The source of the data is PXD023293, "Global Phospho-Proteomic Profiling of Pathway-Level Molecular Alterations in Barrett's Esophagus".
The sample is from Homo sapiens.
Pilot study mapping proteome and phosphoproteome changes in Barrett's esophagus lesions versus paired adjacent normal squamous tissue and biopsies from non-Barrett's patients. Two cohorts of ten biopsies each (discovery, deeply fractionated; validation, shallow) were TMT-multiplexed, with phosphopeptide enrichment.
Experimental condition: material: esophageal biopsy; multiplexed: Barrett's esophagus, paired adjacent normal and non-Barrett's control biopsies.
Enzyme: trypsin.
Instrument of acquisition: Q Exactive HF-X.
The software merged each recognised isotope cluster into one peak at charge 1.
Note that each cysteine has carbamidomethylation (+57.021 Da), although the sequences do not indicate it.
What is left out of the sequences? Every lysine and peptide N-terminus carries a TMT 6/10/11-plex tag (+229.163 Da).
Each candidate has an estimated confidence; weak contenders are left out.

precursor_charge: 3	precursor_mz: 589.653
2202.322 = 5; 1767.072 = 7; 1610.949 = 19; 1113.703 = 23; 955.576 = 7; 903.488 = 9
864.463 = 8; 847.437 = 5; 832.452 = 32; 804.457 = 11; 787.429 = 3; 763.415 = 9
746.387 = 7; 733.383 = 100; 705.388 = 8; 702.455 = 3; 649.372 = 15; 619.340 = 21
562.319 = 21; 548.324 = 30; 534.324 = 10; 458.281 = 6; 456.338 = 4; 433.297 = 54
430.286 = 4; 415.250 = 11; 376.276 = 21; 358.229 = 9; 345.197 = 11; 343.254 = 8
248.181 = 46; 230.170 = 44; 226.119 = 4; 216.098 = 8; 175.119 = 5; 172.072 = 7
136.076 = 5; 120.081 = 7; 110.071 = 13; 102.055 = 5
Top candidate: QGFGNVATNTDGK
Assignment confidence: 99%
Chemical formula: C70[13C]8H125N19[15N]2O25
Calculated mass: 1765.9365 Da
Explained intensity: 72%
Taxon: Homo sapiens
Ions assigned: 376.276 (y1) | 433.297 (y2) | 548.324 (y3) | 649.372 (y4) | 763.415 (y5) | 864.463 (y6) | 358.229 (b1) | 415.250 (b2) | 562.319 (b3) | 619.340 (b4) | 733.383 (b5) | 832.452 (b6) | 903.488 (b7) | 746.387 (y5-NH3) | 847.437 (y6-NH3) | 534.324 (a3) | 705.388 (a5) | 804.457 (a6) | 172.072 (GN internal) | 216.098 (TN internal) | 120.081 (F immonium) | 230.170 (cleaved tag)